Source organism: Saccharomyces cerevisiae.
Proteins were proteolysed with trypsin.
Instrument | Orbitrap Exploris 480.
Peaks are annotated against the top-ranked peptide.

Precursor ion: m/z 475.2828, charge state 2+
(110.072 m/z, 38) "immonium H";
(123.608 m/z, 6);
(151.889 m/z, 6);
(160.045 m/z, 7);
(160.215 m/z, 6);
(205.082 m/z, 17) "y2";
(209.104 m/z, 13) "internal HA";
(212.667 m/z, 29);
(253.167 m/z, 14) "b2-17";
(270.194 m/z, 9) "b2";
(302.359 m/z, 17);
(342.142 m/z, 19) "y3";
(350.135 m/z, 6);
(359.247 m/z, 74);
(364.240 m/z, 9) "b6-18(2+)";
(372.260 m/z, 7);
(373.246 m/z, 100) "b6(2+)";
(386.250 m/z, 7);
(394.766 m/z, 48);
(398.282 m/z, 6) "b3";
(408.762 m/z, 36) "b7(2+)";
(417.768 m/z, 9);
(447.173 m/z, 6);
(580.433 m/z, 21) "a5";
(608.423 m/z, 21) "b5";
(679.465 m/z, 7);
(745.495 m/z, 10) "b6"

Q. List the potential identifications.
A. LRKPIHAD - 98%

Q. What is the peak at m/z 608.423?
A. It is b5 at m/z 608.423: the first 5 residues (LRKPI), charge 1+.